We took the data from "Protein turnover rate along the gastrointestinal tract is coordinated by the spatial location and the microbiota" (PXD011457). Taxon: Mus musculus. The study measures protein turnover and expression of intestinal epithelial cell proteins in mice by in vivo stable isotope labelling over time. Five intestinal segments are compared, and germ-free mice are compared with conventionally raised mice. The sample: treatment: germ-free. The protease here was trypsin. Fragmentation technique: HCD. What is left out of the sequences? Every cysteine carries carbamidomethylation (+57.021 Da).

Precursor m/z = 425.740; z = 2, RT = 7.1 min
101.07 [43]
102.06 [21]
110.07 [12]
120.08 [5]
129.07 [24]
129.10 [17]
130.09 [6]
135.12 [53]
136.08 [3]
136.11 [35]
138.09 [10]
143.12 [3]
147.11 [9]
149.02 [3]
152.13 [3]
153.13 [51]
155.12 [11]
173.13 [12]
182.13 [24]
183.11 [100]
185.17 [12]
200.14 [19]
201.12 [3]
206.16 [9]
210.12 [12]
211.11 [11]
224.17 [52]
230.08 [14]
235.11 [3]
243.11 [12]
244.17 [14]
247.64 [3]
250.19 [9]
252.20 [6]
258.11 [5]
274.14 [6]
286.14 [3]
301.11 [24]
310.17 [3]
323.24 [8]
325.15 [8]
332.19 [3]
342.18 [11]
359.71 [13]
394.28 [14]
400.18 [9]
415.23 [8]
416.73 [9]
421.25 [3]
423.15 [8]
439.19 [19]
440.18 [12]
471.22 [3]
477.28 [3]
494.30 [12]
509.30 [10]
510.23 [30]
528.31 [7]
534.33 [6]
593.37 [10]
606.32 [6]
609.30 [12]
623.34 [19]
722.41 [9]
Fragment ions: {"y1 +K[Label:13C(6)]": 153.13, "y2 +A": 224.17, "y3 +V": 323.24, "y4 +A": 394.28, "y5 +D": 509.30, "y6 +N": 623.34, "y7 +V": 722.41, "b3 +QVN": 342.18, "y1-H2O": 135.12, "y1-NH3": 136.11, "y2-H2O": 206.16, "y6-NH3": 606.32, "b2-H2O": 210.12, "b2-NH3": 211.11, "b3-NH3": 325.15, "b4-H2O": 439.19, "b4-NH3": 440.18, "b5-H2O": 510.23, "b6-H2O": 609.30, "a1": 101.07, "a2": 200.14, "p-H2O++": 416.73, "internal ND": 230.08, "internal DAV": 286.14, "internal NDA": 301.11, "internal VNDA": 400.18}
Call: QVNDAVAK[Label:13C(6)] (99%)
Elemental formula: C29[13C]6H61N11O13; Matched intensity: 55%; Bonds covered: 7 of 7; Source protein: Succinate-semialdehyde dehydrogenase, mitochondrial (Aldh5a1, Q8BWF0); Order not shown by the fragments: none